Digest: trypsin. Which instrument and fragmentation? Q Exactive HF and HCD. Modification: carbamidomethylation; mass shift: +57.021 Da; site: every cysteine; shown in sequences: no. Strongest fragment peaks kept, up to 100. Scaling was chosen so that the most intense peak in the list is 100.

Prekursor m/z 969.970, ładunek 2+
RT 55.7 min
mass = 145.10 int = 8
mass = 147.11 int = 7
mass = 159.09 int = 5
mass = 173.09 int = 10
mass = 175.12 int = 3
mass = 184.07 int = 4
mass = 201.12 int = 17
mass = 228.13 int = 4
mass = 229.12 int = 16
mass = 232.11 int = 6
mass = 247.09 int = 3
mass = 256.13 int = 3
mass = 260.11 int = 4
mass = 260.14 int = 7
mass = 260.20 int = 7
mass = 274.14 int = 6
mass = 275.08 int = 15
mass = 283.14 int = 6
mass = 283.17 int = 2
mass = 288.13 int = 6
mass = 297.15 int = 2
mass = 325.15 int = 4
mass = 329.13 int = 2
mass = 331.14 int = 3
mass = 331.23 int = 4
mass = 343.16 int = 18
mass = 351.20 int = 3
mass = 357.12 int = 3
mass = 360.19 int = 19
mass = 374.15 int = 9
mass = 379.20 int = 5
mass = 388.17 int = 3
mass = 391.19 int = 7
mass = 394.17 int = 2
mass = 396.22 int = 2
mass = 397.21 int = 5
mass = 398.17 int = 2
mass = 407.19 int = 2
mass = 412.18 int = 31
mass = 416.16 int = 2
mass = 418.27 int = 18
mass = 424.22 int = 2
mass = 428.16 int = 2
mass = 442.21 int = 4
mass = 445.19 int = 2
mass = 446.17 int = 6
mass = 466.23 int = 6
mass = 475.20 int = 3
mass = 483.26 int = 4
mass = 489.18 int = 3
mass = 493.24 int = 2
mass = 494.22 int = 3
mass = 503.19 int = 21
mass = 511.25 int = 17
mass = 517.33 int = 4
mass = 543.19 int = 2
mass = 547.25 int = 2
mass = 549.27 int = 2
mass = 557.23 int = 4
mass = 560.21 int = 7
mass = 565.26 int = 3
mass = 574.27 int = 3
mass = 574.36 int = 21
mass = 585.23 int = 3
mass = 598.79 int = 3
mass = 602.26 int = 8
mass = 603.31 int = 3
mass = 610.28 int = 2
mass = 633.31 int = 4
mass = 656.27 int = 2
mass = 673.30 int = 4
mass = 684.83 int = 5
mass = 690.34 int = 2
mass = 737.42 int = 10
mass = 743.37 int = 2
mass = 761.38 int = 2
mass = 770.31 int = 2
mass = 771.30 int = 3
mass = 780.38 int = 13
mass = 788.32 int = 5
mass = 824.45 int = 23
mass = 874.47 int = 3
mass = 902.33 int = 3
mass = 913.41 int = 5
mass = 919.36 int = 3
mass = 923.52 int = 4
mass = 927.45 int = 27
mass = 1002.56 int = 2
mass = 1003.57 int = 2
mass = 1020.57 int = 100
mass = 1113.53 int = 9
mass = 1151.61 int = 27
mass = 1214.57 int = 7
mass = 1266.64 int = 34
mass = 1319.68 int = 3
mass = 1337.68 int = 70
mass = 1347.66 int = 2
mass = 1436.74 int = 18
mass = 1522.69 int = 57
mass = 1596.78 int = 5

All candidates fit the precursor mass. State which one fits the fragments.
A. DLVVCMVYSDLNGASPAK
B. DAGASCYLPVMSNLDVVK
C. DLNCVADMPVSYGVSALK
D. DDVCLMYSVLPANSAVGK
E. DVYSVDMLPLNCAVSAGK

C

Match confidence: very strong
Ion assignments: 1020.57: y10; 1337.68: y13; 1266.64: y12; 1151.61: y11; 824.45: y8; 503.19: b4; 574.36: y6; 418.27: y4; 1436.74: y14; 343.16: b3; 201.12: a2; 229.12: b2; 275.08: internal-NC; 737.42: y7; 374.15: internal-NCV; 602.26: b5; 260.20: y2; 147.11: y1; 232.11: internal-CV-CO; 446.17: internal-CVAD; 1596.78: y15; 788.32: b7; 228.13: internal-LN; 517.33: y5; 673.30: b6; 923.52: y9; 260.11: internal-CV; 325.15: b3-H2O; 331.23: y3; 331.14: internal-CVA; 919.36: b8; 603.31: internal-PVSYGV; 574.27: a5; 1319.68: y13-H2O; 585.23: b5-NH3; 475.20: a4; 771.30: b7-NH3; 388.17: internal-LNC; 247.09: internal-NC-CO; 770.31: b7-H2O; 1003.57: y10-H2O+i; 1002.56: y10-H2O; 445.19: internal-NCVA; 656.27: b6-NH3; 407.19: internal-VSYG